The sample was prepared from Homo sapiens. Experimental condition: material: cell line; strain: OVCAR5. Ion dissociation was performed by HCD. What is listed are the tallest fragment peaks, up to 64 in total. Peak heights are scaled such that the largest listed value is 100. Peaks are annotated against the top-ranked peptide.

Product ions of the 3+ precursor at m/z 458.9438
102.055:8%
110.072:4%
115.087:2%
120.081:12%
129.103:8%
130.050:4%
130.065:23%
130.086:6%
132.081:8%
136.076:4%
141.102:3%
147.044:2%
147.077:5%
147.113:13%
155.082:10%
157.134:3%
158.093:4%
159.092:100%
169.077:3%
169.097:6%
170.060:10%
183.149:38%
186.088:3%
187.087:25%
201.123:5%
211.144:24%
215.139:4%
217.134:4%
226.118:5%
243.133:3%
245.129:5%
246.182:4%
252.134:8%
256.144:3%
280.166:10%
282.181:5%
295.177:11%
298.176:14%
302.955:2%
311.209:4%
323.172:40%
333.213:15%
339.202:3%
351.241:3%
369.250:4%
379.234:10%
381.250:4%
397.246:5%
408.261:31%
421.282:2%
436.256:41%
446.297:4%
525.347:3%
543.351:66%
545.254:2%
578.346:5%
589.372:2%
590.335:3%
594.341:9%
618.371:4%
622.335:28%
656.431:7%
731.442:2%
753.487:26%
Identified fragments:
y1 +K: 147.113
y2 +V: 246.182
y3 +S: 333.213
y4 +L: 446.297
y5 +P: 543.351
y6 +L: 656.431
y7 +P: 753.487
b2 +PG: 155.082
b3 +P: 252.134
b4 +A: 323.172
b5 +L: 436.256
b6 +W: 622.335
y1-H2O: 129.103
y1-NH3: 130.086
y4-NH3(2+): 215.139
a4: 295.177
a5: 408.261
a6: 594.341
int PA-CO: 141.102
int PA: 169.097
int PL-CO: 183.149
int LS: 201.123
int PL: 211.144
int GPA: 226.118
int PLS-H2O: 280.166
int PAL: 282.181
int PLS: 298.176
int GPAL: 339.202
int PLSV: 397.246
int PLPL: 421.282
imm. W: 159.092
Candidate: PGPALWPLPLSVK
Confidence in the match: secure
Could also be: nothing close
Modified residues: none
Chemical formula: C68H107N15O15
Theoretical neutral mass: 1373.8071 Da
Precursor neutral mass: 1373.810 Da
Stretches of unproven order: P1-G2